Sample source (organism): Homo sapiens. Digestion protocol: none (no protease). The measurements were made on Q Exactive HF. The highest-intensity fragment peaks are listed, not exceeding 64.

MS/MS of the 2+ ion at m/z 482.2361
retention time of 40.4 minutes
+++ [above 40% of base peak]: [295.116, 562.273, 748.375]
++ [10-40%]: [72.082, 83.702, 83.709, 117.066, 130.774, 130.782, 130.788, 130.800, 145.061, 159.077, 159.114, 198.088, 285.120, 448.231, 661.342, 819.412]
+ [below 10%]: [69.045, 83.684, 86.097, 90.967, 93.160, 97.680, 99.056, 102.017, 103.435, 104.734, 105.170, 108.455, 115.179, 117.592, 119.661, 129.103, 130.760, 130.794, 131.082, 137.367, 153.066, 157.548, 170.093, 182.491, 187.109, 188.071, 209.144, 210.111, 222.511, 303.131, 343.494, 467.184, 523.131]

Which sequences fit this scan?
GSASVNSRW
Conf.: 99%

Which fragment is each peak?
- 72.082: imm(V)
- 117.066: a2+
- 131.082: internal SA-CO
- 145.061: b2+
- 159.077: internal SA
- 159.114: internal SV-CO
- 187.109: internal SV
- 198.088: b3-H2O+
- 285.120: b4-H2O+
- 303.131: b4+
- 448.231: y3+
- 562.273: y4+
- 661.342: y5+
- 748.375: y6+
- 819.412: y7+